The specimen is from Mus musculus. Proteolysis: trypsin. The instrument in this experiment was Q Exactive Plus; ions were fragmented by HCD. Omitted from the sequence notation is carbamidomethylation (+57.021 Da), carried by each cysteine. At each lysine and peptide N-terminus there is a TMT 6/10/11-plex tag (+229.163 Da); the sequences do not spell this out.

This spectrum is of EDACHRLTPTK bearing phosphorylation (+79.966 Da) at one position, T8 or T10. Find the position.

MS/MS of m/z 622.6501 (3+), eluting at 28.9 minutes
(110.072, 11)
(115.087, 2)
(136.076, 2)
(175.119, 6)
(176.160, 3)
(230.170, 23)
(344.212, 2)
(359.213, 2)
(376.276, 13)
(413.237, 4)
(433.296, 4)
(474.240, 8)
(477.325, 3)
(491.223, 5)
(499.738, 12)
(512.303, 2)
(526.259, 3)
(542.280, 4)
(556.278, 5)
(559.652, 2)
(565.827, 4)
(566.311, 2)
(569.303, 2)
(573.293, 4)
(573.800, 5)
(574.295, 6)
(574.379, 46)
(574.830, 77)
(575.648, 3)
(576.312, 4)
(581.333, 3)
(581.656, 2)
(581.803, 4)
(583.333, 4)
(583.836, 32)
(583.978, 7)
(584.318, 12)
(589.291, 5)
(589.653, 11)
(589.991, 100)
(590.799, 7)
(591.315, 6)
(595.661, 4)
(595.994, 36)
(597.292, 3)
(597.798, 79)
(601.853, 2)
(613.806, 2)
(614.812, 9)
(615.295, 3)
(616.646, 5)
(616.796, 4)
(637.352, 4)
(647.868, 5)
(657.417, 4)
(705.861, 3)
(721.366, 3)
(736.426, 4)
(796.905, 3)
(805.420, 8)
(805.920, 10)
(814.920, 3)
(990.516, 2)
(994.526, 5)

EDACHRLT(ph)PTK, modified at T8. Localization to T8 is in line with y2 at 477.325 and y3 at 574.379; localization to T10 is not.

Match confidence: very strong
Matched peaks:
precursor-H3PO4^3: 589.99
b8-H3PO4^2: 597.80
y3: 574.38
cleaved tag: 230.17
y1: 376.28
b6^2: 499.74
H immonium: 110.07
b2: 474.24
precursor-H2O^3: 616.65
b7^2: 556.28
y9-H3PO4^2: 647.87
b6-NH3^2: 491.22
y4-H3PO4: 657.42
y2: 477.33
b1: 359.21